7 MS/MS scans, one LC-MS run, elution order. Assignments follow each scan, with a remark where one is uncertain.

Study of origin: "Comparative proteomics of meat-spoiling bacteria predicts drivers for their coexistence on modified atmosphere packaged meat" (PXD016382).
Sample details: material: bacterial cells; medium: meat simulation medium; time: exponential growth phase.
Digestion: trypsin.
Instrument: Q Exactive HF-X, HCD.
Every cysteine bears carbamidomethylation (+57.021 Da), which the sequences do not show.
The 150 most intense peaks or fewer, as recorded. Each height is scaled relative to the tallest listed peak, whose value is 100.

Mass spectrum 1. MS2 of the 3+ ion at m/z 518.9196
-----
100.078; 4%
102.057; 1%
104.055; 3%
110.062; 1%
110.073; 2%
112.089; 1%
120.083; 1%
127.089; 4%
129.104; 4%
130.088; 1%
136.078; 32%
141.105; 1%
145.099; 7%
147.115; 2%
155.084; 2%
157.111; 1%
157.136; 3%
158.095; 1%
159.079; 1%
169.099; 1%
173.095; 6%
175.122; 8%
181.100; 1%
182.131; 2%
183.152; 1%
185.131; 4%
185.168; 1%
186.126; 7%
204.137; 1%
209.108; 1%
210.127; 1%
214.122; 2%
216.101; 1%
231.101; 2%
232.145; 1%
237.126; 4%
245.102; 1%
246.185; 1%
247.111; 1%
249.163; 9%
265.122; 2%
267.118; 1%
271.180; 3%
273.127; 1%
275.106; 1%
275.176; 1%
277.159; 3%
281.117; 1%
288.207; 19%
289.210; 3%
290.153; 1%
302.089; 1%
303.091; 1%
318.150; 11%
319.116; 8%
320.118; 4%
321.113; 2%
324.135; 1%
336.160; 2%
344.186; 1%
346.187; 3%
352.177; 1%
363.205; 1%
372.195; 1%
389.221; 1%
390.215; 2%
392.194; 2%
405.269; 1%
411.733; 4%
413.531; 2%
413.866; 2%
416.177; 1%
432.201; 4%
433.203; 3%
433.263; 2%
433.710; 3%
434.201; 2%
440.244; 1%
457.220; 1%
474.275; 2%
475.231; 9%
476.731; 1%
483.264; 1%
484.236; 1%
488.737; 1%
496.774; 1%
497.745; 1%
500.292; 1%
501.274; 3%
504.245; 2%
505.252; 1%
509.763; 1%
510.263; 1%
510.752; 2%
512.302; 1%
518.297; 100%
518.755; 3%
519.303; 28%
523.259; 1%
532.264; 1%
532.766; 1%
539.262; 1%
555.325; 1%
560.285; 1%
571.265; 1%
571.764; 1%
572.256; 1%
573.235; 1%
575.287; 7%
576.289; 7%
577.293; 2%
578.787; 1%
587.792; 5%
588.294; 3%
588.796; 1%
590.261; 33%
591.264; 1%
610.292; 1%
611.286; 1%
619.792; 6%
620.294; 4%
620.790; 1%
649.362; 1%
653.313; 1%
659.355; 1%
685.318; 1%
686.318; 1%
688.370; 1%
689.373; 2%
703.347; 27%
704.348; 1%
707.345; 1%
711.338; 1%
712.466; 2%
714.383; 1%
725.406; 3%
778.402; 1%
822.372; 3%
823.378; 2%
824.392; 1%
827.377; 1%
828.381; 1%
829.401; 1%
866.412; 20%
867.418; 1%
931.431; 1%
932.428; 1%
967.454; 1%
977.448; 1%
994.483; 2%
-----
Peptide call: LAMPM[Oxidation]SEEHSHLR as its M+1 isotope
P(correct): 99%
Calculated mass: 1552.7126 Da; Order not fixed by the main ion series: L1-A2, S6-E7, S10-H11
Identified fragments:
| m/z | ion |
|---|---|
| 175.122 | y1 |
| 288.207 | y2 |
| 512.302 | y4 |
| 649.362 | y5 |
| 778.402 | y6 |
| 994.483 | y8 |
| 497.745 | y8++ |
| 571.265 | y9++ |
| 619.792 | y10++ |
| 413.531 | y10+++ |
| 685.318 | y11++ |
| 185.131 | b2 |
| 157.111 | y1-H2O |
| 158.095 | y1-NH3 |
| 271.180 | y2-NH3 |
| 488.737 | y8-H2O++ |
| 539.262 | y9-CH4SO++ |
| 587.792 | y10-CH4SO++ |
| 653.313 | y11-CH4SO++ |
| 157.136 | a2 |
| 102.057 | immonium E |
| 104.055 | immonium M |
| 110.073 | immonium H |
| 112.089 | immonium R-NH3 |
| 289.210 | y2 isotope |
| 413.866 | y10+++ isotope |
| 571.764 | y9++ isotope |
| 588.294 | y10-CH4SO++ isotope |
| 588.796 | y10-CH4SO++ 2nd isotope |
| 620.294 | y10++ isotope |

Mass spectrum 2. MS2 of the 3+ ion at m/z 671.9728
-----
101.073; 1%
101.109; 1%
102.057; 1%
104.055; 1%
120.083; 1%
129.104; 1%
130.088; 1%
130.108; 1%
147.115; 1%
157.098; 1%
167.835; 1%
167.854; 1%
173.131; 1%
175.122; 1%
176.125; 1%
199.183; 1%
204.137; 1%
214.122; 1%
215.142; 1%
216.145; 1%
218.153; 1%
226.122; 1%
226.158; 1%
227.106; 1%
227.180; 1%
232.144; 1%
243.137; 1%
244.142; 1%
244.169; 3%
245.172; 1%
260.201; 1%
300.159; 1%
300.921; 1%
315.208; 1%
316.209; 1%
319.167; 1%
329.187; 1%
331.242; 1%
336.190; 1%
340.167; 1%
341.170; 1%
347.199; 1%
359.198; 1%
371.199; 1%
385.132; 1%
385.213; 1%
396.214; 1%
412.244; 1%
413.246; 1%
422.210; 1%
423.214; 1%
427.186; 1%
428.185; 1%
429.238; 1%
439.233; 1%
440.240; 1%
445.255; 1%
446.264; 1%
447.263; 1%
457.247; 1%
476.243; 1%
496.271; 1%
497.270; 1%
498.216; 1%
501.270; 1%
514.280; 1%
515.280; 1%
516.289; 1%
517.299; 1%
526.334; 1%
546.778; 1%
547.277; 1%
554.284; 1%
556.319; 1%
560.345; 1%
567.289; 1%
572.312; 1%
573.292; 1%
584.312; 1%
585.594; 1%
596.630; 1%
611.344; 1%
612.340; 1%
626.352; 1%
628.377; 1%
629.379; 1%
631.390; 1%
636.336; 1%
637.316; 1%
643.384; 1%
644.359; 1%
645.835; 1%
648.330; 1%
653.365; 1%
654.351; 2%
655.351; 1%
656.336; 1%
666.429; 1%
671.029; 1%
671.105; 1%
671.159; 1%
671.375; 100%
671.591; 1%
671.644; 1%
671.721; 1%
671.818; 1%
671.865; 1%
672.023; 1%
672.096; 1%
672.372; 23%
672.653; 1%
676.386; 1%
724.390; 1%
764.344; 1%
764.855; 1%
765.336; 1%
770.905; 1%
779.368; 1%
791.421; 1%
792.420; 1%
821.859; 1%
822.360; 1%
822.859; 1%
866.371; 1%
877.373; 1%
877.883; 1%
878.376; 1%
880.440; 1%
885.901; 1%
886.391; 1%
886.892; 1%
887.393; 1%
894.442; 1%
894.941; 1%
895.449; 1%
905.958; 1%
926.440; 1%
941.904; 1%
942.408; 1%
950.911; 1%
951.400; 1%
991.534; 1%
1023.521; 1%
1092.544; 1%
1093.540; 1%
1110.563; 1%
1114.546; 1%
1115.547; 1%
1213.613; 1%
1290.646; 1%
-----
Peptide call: IEQDTDRDN[Deamidated]FMTAEEAK
P(correct): 90%
Calculated mass: 2012.8633 Da; Order not fixed by the main ion series: D4-N9
Identified fragments:
| m/z | ion |
|---|---|
| 147.115 | y1 |
| 218.153 | y2 |
| 347.199 | y3 |
| 476.243 | y4 |
| 547.277 | y5 |
| 648.330 | y6 |
| 779.368 | y7 |
| 926.440 | y8 |
| 822.360 | y14++ |
| 886.391 | y15++ |
| 950.911 | y16++ |
| 243.137 | b2 |
| 371.199 | b3 |
| 129.104 | y1-H2O |
| 130.088 | y1-NH3 |
| 329.187 | y3-H2O |
| 877.883 | y15-NH3++ |
| 941.904 | y16-H2O++ |
| 215.142 | a2 |
| 101.073 | immonium Q |
| 101.109 | immonium K |
| 102.057 | immonium E |
| 104.055 | immonium M |
| 120.083 | immonium F |
| 130.108 | y1-H2O isotope |
| 216.145 | a2 isotope |
| 244.142 | b2 isotope |
| 822.859 | y14++ isotope |
| 886.892 | y15++ isotope |
| 887.393 | y15++ 2nd isotope |
| 942.408 | y16-H2O++ isotope |

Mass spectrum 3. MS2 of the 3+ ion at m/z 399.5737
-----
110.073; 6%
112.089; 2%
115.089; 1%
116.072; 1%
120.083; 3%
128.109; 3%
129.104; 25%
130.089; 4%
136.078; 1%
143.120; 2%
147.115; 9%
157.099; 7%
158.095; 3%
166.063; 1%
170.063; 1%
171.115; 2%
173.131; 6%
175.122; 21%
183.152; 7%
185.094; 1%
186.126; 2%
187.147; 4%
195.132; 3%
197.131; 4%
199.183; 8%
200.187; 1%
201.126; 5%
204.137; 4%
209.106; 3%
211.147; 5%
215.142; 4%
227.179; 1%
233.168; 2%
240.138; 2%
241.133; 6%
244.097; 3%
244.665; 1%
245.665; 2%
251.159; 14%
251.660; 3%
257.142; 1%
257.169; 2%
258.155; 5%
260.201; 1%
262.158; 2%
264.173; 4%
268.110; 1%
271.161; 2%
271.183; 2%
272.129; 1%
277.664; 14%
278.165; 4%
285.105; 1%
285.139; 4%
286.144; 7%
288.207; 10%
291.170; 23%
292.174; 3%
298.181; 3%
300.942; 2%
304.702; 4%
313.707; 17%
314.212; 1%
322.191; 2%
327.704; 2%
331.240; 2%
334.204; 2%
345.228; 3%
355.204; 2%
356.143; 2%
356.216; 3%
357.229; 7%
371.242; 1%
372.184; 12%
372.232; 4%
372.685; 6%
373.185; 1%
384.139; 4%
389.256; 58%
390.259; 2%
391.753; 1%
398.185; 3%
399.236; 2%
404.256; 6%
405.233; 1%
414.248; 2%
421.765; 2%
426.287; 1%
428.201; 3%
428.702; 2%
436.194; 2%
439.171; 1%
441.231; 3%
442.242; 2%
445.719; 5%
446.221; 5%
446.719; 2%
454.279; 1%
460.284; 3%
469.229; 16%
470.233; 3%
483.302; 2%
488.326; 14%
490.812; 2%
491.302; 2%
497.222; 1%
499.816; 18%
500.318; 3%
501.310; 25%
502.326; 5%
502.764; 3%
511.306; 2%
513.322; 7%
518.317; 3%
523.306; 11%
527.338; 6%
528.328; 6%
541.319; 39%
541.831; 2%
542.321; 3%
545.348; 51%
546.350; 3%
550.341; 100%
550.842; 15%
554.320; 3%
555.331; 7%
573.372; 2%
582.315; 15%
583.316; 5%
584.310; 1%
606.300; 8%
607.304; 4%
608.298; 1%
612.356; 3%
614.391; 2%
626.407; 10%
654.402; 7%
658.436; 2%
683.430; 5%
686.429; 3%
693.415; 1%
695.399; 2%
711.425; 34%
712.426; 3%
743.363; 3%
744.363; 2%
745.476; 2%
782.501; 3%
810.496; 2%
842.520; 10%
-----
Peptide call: IM[Oxidation]HAILPISGK as its M+1 isotope
P(correct): 90%
Runners-up: IMH[Oxidation]AILPISGK as its M+1 isotope (prob. 5%)
The peaks do not settle the modification site.
Calculated mass: 1194.6795 Da; Order not fixed by the main ion series: I1-A4
Identified fragments, assuming the first:
| m/z | ion |
|---|---|
| 147.115 | y1 |
| 204.137 | y2 |
| 291.170 | y3 |
| 404.256 | y4 |
| 501.310 | y5 |
| 251.159 | y5++ |
| 614.391 | y6 |
| 469.229 | b4 |
| 582.315 | b5 |
| 695.399 | b6 |
| 129.104 | y1-H2O |
| 130.089 | y1-NH3 |
| 186.126 | y2-H2O |
| 483.302 | y5-H2O |
| 197.131 | b2-CH4SO |
| 518.317 | b5-CH4SO |
| 441.231 | a4 |
| 554.320 | a5 |
| 399.236 | prec+++ |
| 110.073 | immonium H |
| 251.660 | y5++ isotope |
| 292.174 | y3 isotope |
| 470.233 | b4 isotope |
| 583.316 | b5 isotope |

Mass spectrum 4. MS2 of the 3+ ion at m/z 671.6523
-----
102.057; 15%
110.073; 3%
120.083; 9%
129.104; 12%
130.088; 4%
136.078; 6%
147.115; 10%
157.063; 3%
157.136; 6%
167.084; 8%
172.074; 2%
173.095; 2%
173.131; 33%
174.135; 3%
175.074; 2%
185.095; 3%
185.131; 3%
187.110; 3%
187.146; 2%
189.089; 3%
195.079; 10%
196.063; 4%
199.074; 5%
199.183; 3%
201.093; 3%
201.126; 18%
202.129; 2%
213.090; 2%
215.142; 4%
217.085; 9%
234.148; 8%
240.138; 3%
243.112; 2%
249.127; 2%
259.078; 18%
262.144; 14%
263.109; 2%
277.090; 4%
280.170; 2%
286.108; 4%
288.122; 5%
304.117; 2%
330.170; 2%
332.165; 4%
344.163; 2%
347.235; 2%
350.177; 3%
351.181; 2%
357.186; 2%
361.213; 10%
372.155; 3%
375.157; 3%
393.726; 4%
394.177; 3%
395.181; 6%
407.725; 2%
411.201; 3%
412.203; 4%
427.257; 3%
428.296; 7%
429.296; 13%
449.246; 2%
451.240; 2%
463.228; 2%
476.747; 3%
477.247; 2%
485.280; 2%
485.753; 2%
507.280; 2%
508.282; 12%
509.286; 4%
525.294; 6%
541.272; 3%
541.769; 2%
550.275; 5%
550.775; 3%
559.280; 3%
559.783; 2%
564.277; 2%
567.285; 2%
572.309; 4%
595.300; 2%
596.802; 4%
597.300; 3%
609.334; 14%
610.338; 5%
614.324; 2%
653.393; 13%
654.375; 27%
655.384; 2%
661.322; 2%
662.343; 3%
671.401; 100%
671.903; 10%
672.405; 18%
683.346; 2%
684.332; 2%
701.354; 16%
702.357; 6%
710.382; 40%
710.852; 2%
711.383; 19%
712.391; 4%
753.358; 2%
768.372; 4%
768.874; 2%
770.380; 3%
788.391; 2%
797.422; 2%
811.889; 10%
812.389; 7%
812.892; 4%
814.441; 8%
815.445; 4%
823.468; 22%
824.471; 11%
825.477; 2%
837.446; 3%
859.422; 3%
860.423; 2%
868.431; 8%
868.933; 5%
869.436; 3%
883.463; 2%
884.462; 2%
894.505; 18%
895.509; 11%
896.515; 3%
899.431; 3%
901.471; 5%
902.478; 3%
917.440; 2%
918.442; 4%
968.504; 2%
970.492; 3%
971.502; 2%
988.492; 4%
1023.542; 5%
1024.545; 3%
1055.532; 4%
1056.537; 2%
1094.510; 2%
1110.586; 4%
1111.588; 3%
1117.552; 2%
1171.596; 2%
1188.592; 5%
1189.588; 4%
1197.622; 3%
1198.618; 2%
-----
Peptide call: EM[Oxidation]LSDVEHSMTQNFISK as its M+1 isotope
P(correct): 99%
Calculated mass: 2010.9027 Da; Order not fixed by the main ion series: E1-M2, M10-F14
Identified fragments:
| m/z | ion |
|---|---|
| 147.115 | y1 |
| 234.148 | y2 |
| 347.235 | y3 |
| 968.504 | y8 |
| 1055.532 | y9 |
| 596.802 | y10++ |
| 661.322 | y11++ |
| 710.852 | y12++ |
| 768.372 | y13++ |
| 811.889 | y14++ |
| 868.431 | y15++ |
| 277.090 | b2 |
| 129.104 | y1-H2O |
| 130.088 | y1-NH3 |
| 859.422 | y15-H2O++ |
| 213.090 | b2-CH4SO |
| 259.078 | b2-H2O |
| 102.057 | a1 |
| 110.073 | immonium H |
| 120.083 | immonium F |
| 597.300 | y10++ isotope |
| 768.874 | y13++ isotope |
| 812.389 | y14++ isotope |
| 812.892 | y14++ 2nd isotope |
| 868.933 | y15++ isotope |
| 869.436 | y15++ 2nd isotope |
| 1056.537 | y9 isotope |

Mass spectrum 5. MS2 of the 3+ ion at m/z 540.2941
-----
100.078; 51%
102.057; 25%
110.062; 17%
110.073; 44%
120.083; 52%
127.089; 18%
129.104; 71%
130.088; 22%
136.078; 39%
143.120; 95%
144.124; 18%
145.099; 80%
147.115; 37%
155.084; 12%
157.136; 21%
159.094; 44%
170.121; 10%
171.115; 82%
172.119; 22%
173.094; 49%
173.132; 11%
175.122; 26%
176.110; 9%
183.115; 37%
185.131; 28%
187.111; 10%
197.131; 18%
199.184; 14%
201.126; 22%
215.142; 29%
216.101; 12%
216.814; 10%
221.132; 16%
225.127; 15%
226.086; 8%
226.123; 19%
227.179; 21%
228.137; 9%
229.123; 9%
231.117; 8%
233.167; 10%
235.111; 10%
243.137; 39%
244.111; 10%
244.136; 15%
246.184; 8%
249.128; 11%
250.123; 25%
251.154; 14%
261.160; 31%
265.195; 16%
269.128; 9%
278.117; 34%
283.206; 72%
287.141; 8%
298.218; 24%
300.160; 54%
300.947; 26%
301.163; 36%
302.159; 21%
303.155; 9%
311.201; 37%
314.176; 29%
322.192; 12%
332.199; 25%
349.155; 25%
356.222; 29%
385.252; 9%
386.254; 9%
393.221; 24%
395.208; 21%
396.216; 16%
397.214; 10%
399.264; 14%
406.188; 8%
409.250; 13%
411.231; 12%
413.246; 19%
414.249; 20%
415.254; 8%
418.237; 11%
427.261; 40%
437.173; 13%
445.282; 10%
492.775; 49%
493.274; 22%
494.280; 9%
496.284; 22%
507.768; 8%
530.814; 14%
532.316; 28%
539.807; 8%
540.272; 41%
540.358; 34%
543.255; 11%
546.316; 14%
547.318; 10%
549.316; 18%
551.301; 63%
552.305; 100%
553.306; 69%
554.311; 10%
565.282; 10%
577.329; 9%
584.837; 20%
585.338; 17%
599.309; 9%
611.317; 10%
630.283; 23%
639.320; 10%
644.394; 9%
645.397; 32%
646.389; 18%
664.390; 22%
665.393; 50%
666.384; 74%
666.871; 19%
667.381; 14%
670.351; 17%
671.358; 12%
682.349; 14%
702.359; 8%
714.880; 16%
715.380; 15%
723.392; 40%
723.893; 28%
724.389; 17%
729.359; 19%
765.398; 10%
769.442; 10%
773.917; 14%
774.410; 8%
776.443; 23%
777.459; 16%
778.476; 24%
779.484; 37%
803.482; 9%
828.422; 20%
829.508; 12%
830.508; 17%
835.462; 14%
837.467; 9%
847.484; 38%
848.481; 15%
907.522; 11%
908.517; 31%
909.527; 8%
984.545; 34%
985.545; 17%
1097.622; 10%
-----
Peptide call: ATNYALHAMLSLANK as its M+1 isotope
P(correct): 99%
Calculated mass: 1616.8345 Da; Order not fixed by the main ion series: none
Identified fragments:
| m/z | ion |
|---|---|
| 147.115 | y1 |
| 261.160 | y2 |
| 332.199 | y3 |
| 445.282 | y4 |
| 532.316 | y5 |
| 645.397 | y6 |
| 776.443 | y7 |
| 847.484 | y8 |
| 984.545 | y9 |
| 492.775 | y9++ |
| 1097.622 | y10 |
| 549.316 | y10++ |
| 584.837 | y11++ |
| 723.392 | y13++ |
| 773.917 | y14++ |
| 173.094 | b2 |
| 287.141 | b3 |
| 129.104 | y1-H2O |
| 130.088 | y1-NH3 |
| 244.136 | y2-NH3 |
| 714.880 | y13-NH3++ |
| 765.398 | y14-NH3++ |
| 155.084 | b2-H2O |
| 269.128 | b3-H2O |
| 670.351 | b13-H2O++ |
| 145.099 | a2 |
| 322.192 | int(ALH) |
| 349.155 | int(NYA) |
| 385.252 | int(LSLA) |
| 110.073 | immonium H |
| 136.078 | immonium Y |
| 493.274 | y9++ isotope |
| 585.338 | y11++ isotope |
| 715.380 | y13-NH3++ isotope |
| 723.893 | y13++ isotope |
| 724.389 | y13++ 2nd isotope |
| 848.481 | y8 isotope |
| 985.545 | y9 isotope |

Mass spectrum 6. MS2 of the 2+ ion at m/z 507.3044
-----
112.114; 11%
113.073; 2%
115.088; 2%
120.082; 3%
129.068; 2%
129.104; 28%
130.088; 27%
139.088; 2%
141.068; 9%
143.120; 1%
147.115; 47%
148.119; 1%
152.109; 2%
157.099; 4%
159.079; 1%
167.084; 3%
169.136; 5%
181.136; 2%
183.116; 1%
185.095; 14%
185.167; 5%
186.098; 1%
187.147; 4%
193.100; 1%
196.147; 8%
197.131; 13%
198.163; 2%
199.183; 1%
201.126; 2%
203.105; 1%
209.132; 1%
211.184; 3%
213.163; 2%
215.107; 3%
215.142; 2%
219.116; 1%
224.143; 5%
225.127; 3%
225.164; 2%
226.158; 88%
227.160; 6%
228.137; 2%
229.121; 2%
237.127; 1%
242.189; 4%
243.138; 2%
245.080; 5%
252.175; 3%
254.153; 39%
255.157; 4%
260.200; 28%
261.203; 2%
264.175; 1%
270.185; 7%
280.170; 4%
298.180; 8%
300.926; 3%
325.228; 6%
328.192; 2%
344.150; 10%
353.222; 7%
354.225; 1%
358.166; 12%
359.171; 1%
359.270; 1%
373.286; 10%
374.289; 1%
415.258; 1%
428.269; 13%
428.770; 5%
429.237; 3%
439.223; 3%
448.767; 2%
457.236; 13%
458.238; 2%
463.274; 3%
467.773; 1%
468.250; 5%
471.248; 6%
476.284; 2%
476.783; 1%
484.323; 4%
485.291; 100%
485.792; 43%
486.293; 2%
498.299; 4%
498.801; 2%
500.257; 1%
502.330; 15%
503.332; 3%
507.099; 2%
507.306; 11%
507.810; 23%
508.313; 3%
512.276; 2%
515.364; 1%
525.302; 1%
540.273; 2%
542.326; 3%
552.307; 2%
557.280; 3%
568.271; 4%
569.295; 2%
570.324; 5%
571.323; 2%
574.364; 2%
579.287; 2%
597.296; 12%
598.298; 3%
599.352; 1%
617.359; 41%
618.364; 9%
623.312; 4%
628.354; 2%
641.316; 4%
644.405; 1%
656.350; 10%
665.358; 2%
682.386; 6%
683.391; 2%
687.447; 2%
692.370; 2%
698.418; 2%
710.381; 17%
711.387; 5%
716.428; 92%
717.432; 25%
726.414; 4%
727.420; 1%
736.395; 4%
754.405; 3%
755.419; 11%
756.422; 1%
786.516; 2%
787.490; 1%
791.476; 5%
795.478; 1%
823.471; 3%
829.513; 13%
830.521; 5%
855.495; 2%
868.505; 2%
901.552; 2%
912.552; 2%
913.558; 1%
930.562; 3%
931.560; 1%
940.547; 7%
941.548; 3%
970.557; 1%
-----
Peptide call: T[Dehydrated]TIVDELLK
P(correct): 60%
Runners-up: T[Dehydrated]TLVDELLK (prob. 25%); TT[Dehydrated]LVDELLK (prob. 5%)
Identified fragments, assuming the first:
| m/z | ion |
|---|---|
| 147.115 | y1 |
| 260.200 | y2 |
| 373.286 | y3 |
| 502.330 | y4 |
| 617.359 | y5 |
| 716.428 | y6 |
| 829.513 | y7 |
| 415.258 | y7++ |
| 930.562 | y8 |
| 185.095 | b2 |
| 298.180 | b3 |
| 512.276 | b5 |
| 641.316 | b6 |
| 754.405 | b7 |
| 129.104 | y1-H2O |
| 130.088 | y1-NH3 |
| 242.189 | y2-H2O |
| 484.323 | y4-H2O |
| 599.352 | y5-H2O |
| 698.418 | y6-H2O |
| 912.552 | y8-H2O |
| 167.084 | b2-H2O |
| 280.170 | b3-H2O |
| 623.312 | b6-H2O |
| 736.395 | b7-H2O |
| 157.099 | a2 |
| 270.185 | a3 |
| 726.414 | a7 |
| 498.299 | prec-H2O++ |
| 507.306 | prec++ |
| 185.167 | int(IV-CO) |
| 187.147 | int(TI-CO) |
| 197.131 | int(TI-H2O) |
| 213.163 | int(IV) |
| 215.107 | int(VD) |
| 215.142 | int(TI) |
| 225.127 | int(EL-H2O) |
| 243.138 | int(EL) |
| 245.080 | int(DE) |
| 328.192 | int(IVD) |
| 344.150 | int(VDE) |
| 358.166 | int(DEL) |
| 429.237 | int(TIVD) |
| 457.236 | int(IVDE) |
| 471.248 | int(DELL) |
| 148.119 | y1 isotope |
| 186.098 | b2 isotope |
| 261.203 | y2 isotope |
| 359.171 | int(DEL) isotope |
| 374.289 | y3 isotope |
| 458.238 | int(IVDE) isotope |
| 498.801 | prec-H2O++ isotope |
| 503.332 | y4 isotope |
| 618.364 | y5 isotope |
| 717.432 | y6 isotope |
| 727.420 | a7 isotope |
| 830.521 | y7 isotope |
| 913.558 | y8-H2O isotope |
| 931.560 | y8 isotope |

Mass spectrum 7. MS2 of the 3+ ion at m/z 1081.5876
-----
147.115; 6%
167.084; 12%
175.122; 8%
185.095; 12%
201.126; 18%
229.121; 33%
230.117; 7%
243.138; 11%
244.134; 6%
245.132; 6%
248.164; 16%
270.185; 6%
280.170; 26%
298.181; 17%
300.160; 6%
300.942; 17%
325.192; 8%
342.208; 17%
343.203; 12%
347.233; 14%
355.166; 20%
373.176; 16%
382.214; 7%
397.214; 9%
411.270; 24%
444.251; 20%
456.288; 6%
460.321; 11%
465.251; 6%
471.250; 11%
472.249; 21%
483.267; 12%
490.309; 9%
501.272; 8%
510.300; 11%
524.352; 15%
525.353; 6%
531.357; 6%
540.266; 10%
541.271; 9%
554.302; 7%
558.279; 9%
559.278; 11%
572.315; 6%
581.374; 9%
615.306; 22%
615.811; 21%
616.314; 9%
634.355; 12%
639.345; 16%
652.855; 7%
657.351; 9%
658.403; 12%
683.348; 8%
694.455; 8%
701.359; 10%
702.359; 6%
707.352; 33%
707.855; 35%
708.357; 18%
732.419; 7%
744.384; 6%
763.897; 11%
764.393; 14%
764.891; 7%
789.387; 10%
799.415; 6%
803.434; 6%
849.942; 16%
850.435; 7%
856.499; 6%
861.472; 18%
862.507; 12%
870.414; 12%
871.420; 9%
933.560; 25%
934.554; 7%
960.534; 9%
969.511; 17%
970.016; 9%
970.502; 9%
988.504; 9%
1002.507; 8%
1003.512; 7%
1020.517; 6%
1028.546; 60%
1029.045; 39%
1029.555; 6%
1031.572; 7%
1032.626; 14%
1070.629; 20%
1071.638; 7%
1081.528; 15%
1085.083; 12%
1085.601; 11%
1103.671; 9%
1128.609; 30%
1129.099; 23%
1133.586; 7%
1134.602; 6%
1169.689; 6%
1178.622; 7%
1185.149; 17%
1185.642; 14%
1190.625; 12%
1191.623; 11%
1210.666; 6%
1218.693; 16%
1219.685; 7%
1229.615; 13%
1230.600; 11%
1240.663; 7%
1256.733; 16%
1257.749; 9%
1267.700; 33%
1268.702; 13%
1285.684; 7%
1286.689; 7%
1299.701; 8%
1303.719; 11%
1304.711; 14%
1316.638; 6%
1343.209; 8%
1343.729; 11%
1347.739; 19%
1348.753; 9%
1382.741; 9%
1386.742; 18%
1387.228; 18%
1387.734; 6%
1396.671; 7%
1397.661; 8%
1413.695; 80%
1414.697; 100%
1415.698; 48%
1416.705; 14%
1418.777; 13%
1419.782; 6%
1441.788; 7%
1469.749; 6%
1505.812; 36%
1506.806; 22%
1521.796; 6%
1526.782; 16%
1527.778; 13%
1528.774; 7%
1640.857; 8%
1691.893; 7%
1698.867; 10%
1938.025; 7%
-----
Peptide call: AGATSLAEFTALGLPSILIPSPYVTNNHQEK as its M+3 isotope
P(correct): 90%
Calculated mass: 3238.6874 Da; Order not fixed by the main ion series: A1-L6, F9-A11, P15-L18, P22-V24, T25-H28, Q29-E30
Identified fragments:
| m/z | ion |
|---|---|
| 147.115 | y1 |
| 870.414 | y7 |
| 1229.615 | y10 |
| 615.306 | y10++ |
| 1316.638 | y11 |
| 1413.695 | y12 |
| 707.352 | y12++ |
| 1526.782 | y13 |
| 763.897 | y13++ |
| 501.272 | b6 |
| 572.315 | b7 |
| 701.359 | b8 |
| 1020.517 | b11 |
| 1133.586 | b12 |
| 1190.625 | b13 |
| 1303.719 | b14 |
| 1418.777 | b28++ |
| 558.279 | y9-NH3++ |
| 1396.671 | y12-NH3 |
| 483.267 | b6-H2O |
| 554.302 | b7-H2O |
| 683.348 | b8-H2O |
| 1002.507 | b11-H2O |
| 1285.684 | b14-H2O |
| 1382.741 | b15-H2O |
| 615.811 | y10++ isotope |
| 616.314 | y10++ 2nd isotope |
| 702.359 | b8 isotope |
| 707.855 | y12++ isotope |
| 708.357 | y12++ 2nd isotope |
| 764.393 | y13++ isotope |
| 764.891 | y13++ 2nd isotope |
| 871.420 | y7 isotope |
| 1003.512 | b11-H2O isotope |
| 1191.623 | b13 isotope |
| 1286.689 | b14-H2O isotope |
| 1304.711 | b14 isotope |
| 1414.697 | y12 isotope |
| 1415.698 | y12 2nd isotope |
| 1416.705 | y12 3rd isotope |
| 1527.778 | y13 isotope |
| 1528.774 | y13 2nd isotope |